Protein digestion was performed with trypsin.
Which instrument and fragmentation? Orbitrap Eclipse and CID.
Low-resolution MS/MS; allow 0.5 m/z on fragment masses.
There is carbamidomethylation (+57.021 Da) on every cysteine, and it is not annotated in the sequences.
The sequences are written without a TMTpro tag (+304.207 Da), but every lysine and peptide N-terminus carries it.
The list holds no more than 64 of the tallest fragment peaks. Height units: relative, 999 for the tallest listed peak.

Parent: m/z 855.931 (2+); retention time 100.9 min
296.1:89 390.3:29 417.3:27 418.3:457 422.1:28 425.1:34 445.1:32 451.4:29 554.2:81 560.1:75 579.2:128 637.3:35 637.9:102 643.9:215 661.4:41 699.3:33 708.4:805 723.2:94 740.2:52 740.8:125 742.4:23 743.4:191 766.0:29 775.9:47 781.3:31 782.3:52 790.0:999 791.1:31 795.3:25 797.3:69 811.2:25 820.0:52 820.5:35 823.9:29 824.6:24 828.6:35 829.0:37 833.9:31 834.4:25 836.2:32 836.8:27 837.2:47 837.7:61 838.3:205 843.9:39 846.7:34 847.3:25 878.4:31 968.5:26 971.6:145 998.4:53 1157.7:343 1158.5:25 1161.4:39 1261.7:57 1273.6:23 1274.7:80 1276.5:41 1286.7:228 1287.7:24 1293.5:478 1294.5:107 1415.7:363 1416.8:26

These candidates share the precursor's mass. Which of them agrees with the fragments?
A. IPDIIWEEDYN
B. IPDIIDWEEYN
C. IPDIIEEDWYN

B, peptide IPDIIDWEEYN.

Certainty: high
Identified fragments:
  296.1 y(2) +YN
  425.1 y(3) +E
  554.2 y(4) +E
  740.2 y(5) +W
  968.5 y(7) +ID
  1293.5 y(10) +PDI
  418.3 b(1) +I
  743.4 b(4) +PDI
  971.6 b(6) +ID
  1157.7 b(7) +W
  1286.7 b(8) +E
  1415.7 b(9) +E
  723.2 y(5)-NH3
  837.2 y(6)-H2O
  838.3 y(6)-NH3
  1276.5 y(10)-NH3
  390.3 a(1)
  828.6 a(5)
  1158.5 b(7) iso1
  1287.7 b(8) iso1
  1294.5 y(10) iso1
  1416.8 b(9) iso1